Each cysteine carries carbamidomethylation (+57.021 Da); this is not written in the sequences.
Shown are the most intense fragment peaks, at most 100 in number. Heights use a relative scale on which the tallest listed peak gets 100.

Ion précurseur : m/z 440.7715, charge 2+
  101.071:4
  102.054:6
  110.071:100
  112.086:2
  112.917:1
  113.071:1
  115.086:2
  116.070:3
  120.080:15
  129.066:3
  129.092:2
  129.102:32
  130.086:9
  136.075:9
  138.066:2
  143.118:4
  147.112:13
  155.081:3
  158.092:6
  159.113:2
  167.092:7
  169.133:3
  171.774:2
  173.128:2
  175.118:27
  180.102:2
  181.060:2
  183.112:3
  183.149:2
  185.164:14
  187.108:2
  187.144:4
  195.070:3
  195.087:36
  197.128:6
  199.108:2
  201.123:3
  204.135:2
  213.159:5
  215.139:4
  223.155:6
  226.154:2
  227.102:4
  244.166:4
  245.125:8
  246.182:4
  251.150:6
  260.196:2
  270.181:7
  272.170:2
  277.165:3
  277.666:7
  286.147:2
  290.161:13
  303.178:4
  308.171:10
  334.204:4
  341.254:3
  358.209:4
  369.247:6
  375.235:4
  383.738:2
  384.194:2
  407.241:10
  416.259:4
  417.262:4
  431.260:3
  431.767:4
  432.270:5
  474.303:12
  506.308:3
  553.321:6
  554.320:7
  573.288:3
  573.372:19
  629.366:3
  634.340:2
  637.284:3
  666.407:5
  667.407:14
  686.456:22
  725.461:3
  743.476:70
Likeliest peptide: HGLVVISR (prob. 0.99)
Elemental formula: C39H69N13O10 | Calculated monoisotopic mass: 879.5290 Da | Error: -0.7 ppm | Measured neutral mass: 879.528 Da | Stretches of unproven order: I6-S7
Matched peaks: 110.071 imm(H) | 743.476 y_7 | 195.087 b_2 | 175.118 y_1 | 686.456 y_6 | 573.372 y_5 | 185.164 int. LV-CO | 290.161 b_3-H2O | 474.303 y_4 | 407.241 b_4 | 308.171 b_3 | 245.125 y_2-NH3 | 270.181 int. GLV | 167.092 a_2 | 369.247 int. GLVV | 158.092 y_1-NH3 | 213.159 int. LV | 375.235 y_3 | 431.767 precursor-H2O++ | 358.209 y_3-NH3 | 506.308 b_5 | 725.461 y_7-H2O | 201.123 int. IS | 183.112 int. IS-H2O | 173.128 int. IS-CO | 112.086 imm(R-NH3)

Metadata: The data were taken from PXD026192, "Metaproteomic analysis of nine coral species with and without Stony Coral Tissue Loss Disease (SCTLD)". Coral skeleton with tissue was lysed in 5% SDS by brushing and tip sonication, then reduced (DTT), alkylated (CAA) and trypsin-digested on micro S-traps; label-free bottom-up LC-MS/MS on an Orbitrap Fusion Lumos. Conditions of this sample: organism: Dichocoenia stokesii; material: coral nubbin (tissue with skeleton). The proteins had been digested by trypsin. Data acquired on Orbitrap Fusion Lumos.